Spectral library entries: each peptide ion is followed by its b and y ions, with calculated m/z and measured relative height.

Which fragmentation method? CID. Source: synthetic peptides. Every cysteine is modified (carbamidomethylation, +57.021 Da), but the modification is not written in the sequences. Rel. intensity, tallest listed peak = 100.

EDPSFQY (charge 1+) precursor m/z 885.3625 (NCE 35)
310.1397[8] y2
457.2082[5] y3
576.2300[22] b5
641.2930[100] y5
704.2886[76] b6

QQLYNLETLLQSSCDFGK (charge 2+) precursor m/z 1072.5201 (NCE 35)
351.2027[8] y3
370.2085[1] b3
466.2296[5] y4
533.2719[4] b4
626.2603[10] y5
647.3148[3] b5
713.2923[34] y6
749.3663[3] y13^2+
760.3988[6] b6
800.3243[90] y7
806.3878[1] y14^2+
887.9194[3] y15^2+
889.4414[10] b7
928.3829[55] y8
944.4615[6] y16^2+
990.4891[12] b8
1008.4908[9] y17^2+
1041.4669[100] y9
1103.5731[13] b9
1154.5510[34] y10
1216.6572[13] b10
1255.5988[52] y11
1344.7158[18] b11
1384.6414[43] y12
1431.7478[6] b12
1497.7253[16] y13
1518.7799[3] b13
1611.7683[19] y14
1678.8105[1] b14
1774.8317[10] y15
1793.8374[4] b15
1887.9156[5] y16
1940.9059[4] b16

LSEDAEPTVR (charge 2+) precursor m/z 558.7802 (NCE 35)
175.1190[2] y1
201.1234[10] b2
274.1874[1] y2
330.1660[4] b3
375.2350[3] y3
445.1929[15] b4
458.7222[13] y8^2+
472.2878[100] y4
502.2382[9] y9^2+
516.2300[13] b5
601.3304[38] y5
645.2726[28] b6
672.3675[25] y6
742.3254[2] b7
787.3945[34] y7
916.4371[29] y8
942.4415[5] b9
1003.4691[7] y9

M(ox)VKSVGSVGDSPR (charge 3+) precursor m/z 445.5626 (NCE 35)
266.1297[2] y5^2+
272.1717[2] y2
315.6639[14] y6^2+
353.1836[7] b7^2+
359.2037[9] y3
387.6907[2] y8^2+
402.7178[65] b8^2+
431.2286[27] b9^2+
474.2307[24] y4
488.7420[8] b10^2+
531.2521[100] y5
532.2581[26] b11^2+
544.7884[3] y11^2+
561.3065[2] b5
618.3279[3] b6
630.3206[2] y6
705.3600[15] b7
804.4284[2] b8

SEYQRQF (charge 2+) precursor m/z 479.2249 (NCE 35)
166.0863[10] y1
217.0819[52] b2
294.1448[3] y2
332.6561[2] b5^2+
371.1876[53] y5^2+
380.1452[22] b3
396.6854[26] b6^2+
435.7089[5] y6^2+
450.2459[31] y3
508.2038[6] b4
578.3045[32] y4
664.3049[8] b5
741.3679[100] y5
792.3635[21] b6

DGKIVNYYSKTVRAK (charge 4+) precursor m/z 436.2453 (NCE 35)
147.1128[4] y1
173.0557[6] b2
187.6292[3] y3^2+
234.8255[1] y6^3+
257.1552[3] b5^2+
287.6872[9] y5^2+
301.1506[4] b3
314.1767[9] b6^2+
351.7347[7] y6^2+
372.5451[30] y9^3+
374.2510[11] y3
390.2047[3] b10^3+
395.7083[70] b7^2+
410.5594[14] y10^3+
414.2347[40] b4
423.8873[30] b11^3+
443.5822[3] y11^3+
456.9101[3] b12^3+
473.3195[6] y4
477.2400[100] b8^2+
481.2769[21] y12^3+
508.9438[3] b13^3+
513.3031[14] b5
520.7560[3] b9^2+
523.9752[17] y13^3+
532.6229[19] b14^3+
542.9824[26] y14^3+
558.3140[54] y9^2+
574.3671[11] y5
584.8035[1] b10^2+
615.3355[53] y10^2+
627.3461[20] b6
664.8697[6] y11^2+
702.4621[3] y6
721.4117[4] y12^2+
790.4094[9] b7

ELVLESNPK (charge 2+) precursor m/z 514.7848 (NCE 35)
243.1339[25] b2
244.1656[16] y2
342.2024[19] b3
344.1872[5] y6^2+
358.2085[16] y3
393.7214[28] y7^2+
445.2405[100] y4
450.2635[2] y8^2+
455.2864[8] b4
574.2831[96] y5
584.3290[6] b5
671.3610[4] b6
687.3672[82] y6
785.4039[5] b7
786.4356[32] y7
882.4567[2] b8

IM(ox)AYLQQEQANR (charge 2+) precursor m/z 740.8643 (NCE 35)
261.1267[15] b2
289.1619[9] y2
332.1638[22] b3
360.1990[23] y3
373.1830[1] y6^2+
437.2123[3] y7^2+
488.2576[33] y4
493.7543[3] y8^2+
495.2272[31] b4
575.2860[4] y9^2+
608.3112[37] b5
610.8046[13] y10^2+
617.3002[44] y5
684.3223[21] y11^2+
864.4284[23] b7
873.4173[75] y7
986.5014[70] y8
993.4710[21] b8
1121.5295[25] b9
1149.5647[39] y9
1192.5667[17] b10
1220.6018[100] y10
1306.6096[11] b11

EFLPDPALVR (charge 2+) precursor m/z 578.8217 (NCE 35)
175.1190[2] y1
274.1874[6] y2
277.1183[15] b2
278.1843[3] y5^2+
384.2242[66] y7^2+
387.2714[3] y3
390.2024[16] b3
440.7662[16] y8^2+
555.3613[21] y5
670.3882[4] y6
767.4410[100] y7
880.5251[7] y8

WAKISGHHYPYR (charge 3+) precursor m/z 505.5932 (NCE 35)
175.1190[4] y1
258.1237[9] b2
299.6528[1] y4^2+
322.1818[1] b6^2+
338.1823[3] y2
368.1823[85] y5^2+
386.2187[3] b3
390.7112[4] b7^2+
435.2350[47] y3
436.7117[22] y6^2+
459.2407[35] b8^2+
465.2225[8] y7^2+
499.3027[75] b4
508.7385[5] y8^2+
540.7723[29] b9^2+
565.2805[43] y9^2+
586.3348[2] b5
589.2987[1] b10^2+
598.2984[52] y4
629.3280[100] y10^2+
643.3562[3] b6
664.8466[56] y11^2+
670.8304[9] b11^2+
735.3573[14] y5
780.4152[32] b7

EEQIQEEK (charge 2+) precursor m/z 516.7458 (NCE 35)
147.1128[4] y1
259.0925[5] b2
276.1554[14] y2
387.1510[27] b3
405.1980[50] y3
452.2245[5] y7^2+
500.2351[50] b4
533.2566[100] y4
628.2937[7] b5
646.3406[45] y5
757.3363[5] b6
774.3992[14] y6
886.3788[9] b7

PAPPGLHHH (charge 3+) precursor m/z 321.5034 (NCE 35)
156.0768[18] y1
169.0972[19] b2
215.6009[5] y3^2+
266.1499[5] b3
272.1429[1] y4^2+
293.1357[4] y2
335.6872[2] b7^2+
349.1801[8] y6^2+
397.7065[100] y7^2+
404.2166[19] b8^2+
420.2242[4] b5
430.1946[4] y3
433.2250[20] y8^2+
533.3082[3] b6
670.3671[1] b7

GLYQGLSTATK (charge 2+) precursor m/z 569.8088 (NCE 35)
171.1128[1] b2
248.1605[12] y2
310.6843[1] y6^2+
319.1976[8] y3
334.1761[19] b3
339.1951[2] y7^2+
403.2243[4] y8^2+
420.2453[18] y4
462.2347[16] b4
484.7560[100] y9^2+
507.2773[44] y5
519.2562[12] b5
541.2980[28] y10^2+
620.3614[15] y6
632.3402[21] b6
677.3828[72] y7
719.3723[11] b7
805.4414[32] y8
820.4199[4] b8
891.4570[11] b9
968.5048[14] y9
992.5048[8] b10